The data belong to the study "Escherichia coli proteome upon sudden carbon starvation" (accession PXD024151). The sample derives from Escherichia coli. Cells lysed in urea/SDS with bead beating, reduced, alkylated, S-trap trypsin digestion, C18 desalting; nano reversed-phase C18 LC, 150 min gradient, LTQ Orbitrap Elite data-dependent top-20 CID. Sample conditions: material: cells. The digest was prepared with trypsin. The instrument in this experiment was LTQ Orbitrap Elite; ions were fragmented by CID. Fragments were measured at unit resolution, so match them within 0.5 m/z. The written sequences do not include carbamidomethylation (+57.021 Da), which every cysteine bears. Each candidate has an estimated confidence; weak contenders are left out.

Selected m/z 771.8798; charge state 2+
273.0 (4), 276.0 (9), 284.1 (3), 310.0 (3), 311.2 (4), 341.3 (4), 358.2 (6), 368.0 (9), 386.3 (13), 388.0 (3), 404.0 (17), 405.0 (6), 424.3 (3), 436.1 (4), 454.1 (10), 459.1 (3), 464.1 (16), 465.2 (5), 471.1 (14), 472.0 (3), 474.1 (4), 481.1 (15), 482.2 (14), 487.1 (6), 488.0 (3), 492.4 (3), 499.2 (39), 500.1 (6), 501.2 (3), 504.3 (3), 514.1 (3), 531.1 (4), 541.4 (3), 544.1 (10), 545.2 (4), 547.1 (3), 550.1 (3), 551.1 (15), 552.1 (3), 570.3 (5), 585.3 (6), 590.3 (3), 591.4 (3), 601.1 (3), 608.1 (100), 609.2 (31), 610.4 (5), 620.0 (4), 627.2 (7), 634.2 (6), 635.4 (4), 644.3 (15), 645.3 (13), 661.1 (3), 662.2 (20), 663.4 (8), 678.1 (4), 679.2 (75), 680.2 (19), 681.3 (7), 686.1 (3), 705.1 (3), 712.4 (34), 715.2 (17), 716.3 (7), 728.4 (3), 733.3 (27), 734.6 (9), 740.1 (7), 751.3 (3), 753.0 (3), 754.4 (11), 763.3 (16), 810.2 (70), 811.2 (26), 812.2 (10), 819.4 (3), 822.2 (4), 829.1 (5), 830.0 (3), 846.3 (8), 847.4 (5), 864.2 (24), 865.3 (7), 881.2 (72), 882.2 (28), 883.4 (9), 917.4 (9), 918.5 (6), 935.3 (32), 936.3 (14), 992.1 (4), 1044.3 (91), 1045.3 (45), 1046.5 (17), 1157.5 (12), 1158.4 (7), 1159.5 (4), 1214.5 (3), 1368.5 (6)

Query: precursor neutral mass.
1541.745 Da. Working: subtract the proton mass 1.00728 from the m/z, then multiply by 2.

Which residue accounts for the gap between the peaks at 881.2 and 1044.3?
The spacing comes out at 163.1. That corresponds to tyrosine (Y), residue mass 163.1.

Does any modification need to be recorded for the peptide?
The answer is yes: oxidation on M11.

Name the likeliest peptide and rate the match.
LGSQIYAMAGM(ox)QTR
Conf.: secure, 99%

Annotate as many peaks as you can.
608.1: y5, 1044.3: y9, 679.2: y6, 881.2: y8, 810.2: y7, 1045.3: y9 isotope, 499.2: b5, 935.3: b9, 609.2: y5 isotope, 882.2: y8 isotope, 733.3: b7, 811.2: y7 isotope, 864.2: b8 or y8-NH3, 662.2: b6, 680.2: y6 isotope, 715.2: b7-H2O or y13++, 404.0: y3, 481.1: b5-H2O, 644.3: b6-H2O, 551.1: y4, 936.3: b9 isotope, 471.1: a5, 1157.5: y10, 276.0: y2, 368.0: b4-H2O, 663.4: b6 isotope, 846.3: b8-H2O, 1158.4: y10 isotope, 1368.5: b13, 405.0: y3 isotope, 500.1: b5 isotope, 847.4: b8-H2O isotope, 552.1: y4 isotope, 661.1: y6-H2O

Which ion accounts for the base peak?
Identity of m/z 608.1: y5 - the last 5 residues (GMQTR), charge 1+.

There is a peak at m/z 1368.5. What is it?
m/z: 1368.5 | Ion: b13 | Description: the first 13 residues (LGSQIYAMAGMQT), charge 1+

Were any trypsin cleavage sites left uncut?
No missed sites.

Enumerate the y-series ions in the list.
y2, y3, y4, y5, y6, y7, y8, y9 and y10.